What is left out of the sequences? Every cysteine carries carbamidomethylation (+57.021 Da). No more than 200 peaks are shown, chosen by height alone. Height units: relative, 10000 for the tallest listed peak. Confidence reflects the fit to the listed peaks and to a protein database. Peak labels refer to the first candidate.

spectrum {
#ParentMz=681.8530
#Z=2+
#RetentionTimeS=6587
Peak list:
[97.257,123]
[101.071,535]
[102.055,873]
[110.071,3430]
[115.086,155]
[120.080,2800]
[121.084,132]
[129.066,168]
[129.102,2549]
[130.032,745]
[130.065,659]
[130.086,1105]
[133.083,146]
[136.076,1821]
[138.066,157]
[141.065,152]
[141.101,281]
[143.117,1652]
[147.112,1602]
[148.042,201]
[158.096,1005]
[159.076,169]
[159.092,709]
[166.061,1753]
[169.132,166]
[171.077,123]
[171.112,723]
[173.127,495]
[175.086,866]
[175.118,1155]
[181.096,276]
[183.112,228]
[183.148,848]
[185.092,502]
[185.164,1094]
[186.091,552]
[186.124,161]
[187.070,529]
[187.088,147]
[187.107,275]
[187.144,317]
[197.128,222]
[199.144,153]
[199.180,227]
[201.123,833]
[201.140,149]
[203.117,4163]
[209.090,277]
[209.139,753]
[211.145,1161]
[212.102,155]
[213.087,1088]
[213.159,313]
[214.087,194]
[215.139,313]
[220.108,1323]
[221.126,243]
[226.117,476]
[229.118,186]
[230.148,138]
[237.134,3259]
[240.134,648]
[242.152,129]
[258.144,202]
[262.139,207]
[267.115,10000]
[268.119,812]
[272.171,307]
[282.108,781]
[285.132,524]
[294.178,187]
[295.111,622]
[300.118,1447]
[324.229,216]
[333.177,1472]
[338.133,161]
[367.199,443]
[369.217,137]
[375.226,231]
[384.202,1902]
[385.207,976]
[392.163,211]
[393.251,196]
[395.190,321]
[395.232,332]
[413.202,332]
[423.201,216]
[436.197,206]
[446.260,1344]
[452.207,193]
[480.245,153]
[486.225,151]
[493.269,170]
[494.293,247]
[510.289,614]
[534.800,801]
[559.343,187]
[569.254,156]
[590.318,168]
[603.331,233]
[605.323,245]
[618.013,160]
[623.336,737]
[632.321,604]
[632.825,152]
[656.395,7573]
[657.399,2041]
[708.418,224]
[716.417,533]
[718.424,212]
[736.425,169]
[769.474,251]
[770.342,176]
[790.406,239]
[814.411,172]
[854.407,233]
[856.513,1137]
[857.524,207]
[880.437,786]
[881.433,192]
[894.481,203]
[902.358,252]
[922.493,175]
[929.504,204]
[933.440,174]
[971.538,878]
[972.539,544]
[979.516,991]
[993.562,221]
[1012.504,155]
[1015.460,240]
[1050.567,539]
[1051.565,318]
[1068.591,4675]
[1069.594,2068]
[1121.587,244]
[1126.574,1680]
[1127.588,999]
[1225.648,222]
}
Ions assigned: 147.11 is y(1) | 333.18 is y(3) | 446.26 is y(4) | 559.34 is y(5) | 656.40 is y(6) | 769.47 is y(7) | 856.51 is y(8) | 971.54 is y(9) | 1068.59 is y(10) | 534.80 is y(10)(2+) | 295.11 is b(2) | 392.16 is b(3) | 129.10 is y(1)-H2O | 130.09 is y(1)-NH3 | 258.14 is y(2)-H2O | 267.12 is a(2) | 282.11 is int. PDS-H2O | 300.12 is int. PDS | 324.23 is int. IPL | 413.20 is int. PDSI | 510.29 is int. PLIGE | 623.34 is int. PDSIPL | 102.06 is Imm-E | 120.08 is Imm-F | 121.08 is Imm-F M+1 | 268.12 is a(2) M+1 | 657.40 is y(6) M+1 | 857.52 is y(8) M+1 | 972.54 is y(9) M+1 | 1069.59 is y(10) M+1
ID: M(+15.99)FPDSIPLIGEK
Posterior probability: 99%
Next best: nothing close
PTMs: oxidation on M1
Calculated mass: 1361.6901 Da
Share of listed intensity explained: 46%
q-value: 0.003
Taxon: Mytilus edulis

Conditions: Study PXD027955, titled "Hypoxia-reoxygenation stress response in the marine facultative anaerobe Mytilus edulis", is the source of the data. The analysed material came from Mytilus edulis. Experimental condition: material: digestive gland mitochondria; extract: phosphoprotein enrichment; treatment: hypoxia-reoxygenation (10 min anoxia, 15 min reoxygenation). Enzymatic digestion was performed using trypsin. Data were collected on Q Exactive.